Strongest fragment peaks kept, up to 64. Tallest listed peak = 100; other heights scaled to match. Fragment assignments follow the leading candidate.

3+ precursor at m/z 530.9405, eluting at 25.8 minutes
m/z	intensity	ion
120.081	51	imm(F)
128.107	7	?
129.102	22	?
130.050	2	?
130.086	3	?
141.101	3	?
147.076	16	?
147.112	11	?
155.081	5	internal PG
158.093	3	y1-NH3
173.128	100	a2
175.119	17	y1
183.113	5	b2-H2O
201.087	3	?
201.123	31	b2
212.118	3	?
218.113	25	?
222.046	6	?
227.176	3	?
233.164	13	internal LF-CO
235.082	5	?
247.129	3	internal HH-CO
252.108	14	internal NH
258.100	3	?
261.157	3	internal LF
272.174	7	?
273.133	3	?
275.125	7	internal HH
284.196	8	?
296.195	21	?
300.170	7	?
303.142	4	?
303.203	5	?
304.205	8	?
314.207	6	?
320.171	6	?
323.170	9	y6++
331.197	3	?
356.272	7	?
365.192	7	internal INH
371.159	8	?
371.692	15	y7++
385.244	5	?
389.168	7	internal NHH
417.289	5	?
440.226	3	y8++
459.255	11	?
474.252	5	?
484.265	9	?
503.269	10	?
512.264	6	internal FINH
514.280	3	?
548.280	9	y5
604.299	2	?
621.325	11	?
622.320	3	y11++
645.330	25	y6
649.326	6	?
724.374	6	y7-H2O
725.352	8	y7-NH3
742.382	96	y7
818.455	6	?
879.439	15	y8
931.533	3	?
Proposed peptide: SLFINHHPPGQTSR
Certainty: secure, 99%
Alternatives: none
Chemical formula: C70H107N23O20
Mass error: -4.1 ppm
Intensity explained: 62%
Backbone bonds with an ion: 7 of 13
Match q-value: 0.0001
Protein match: Cyclin-Y (Ccny, Q8BGU5)
Protein positions: 83-96

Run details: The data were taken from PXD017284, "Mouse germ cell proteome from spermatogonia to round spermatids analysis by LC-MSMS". Species: Mus musculus. The protein sample was treated with trypsin for digestion. The peptide ions were fragmented by HCD; the mass spectrometer was Q Exactive HF.